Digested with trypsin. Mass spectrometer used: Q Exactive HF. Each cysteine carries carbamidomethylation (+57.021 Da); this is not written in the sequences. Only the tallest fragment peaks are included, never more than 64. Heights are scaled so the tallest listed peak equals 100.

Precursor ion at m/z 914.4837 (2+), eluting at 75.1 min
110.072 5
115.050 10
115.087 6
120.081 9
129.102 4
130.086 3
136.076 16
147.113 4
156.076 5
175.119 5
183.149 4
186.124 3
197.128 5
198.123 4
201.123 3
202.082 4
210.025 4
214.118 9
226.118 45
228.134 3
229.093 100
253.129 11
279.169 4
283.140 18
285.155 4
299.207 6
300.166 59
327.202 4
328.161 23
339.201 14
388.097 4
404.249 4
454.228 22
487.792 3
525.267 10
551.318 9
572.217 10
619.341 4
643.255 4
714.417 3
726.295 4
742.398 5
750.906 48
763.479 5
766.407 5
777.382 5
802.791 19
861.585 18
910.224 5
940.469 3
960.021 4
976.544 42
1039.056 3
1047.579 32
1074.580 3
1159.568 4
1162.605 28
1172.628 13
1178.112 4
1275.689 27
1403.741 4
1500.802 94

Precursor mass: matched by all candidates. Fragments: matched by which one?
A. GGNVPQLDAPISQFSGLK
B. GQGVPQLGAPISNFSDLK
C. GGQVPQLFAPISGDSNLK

The answer is GGNVPQLDAPISQFSGLK, option A. Number of matched b and y ions: 14 for A, 1 for B and 2 for C.

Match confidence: very strong, 99%
Peak labels: 115.050 (b2), 120.081 (immonium F), 129.102 (y1-H2O), 130.086 (y1-NH3), 147.113 (y1), 186.124 (int NV-CO), 197.128 (int VP), 198.123 (int PQ-CO), 201.123 (int IS), 214.118 (int NV), 226.118 (int PQ), 229.093 (b3), 299.207 (y3-H2O), 300.166 (a4), 328.161 (b4), 339.201 (int PQL), 404.249 (y4), 454.228 (int PQLD), 525.267 (int PQLDA), 551.318 (y5), 742.398 (y14-NH3^2), 750.906 (y14^2), 766.407 (y7), 976.544 (y9), 1047.579 (y10), 1162.605 (y11), 1275.689 (y12), 1403.741 (y13), 1500.802 (y14)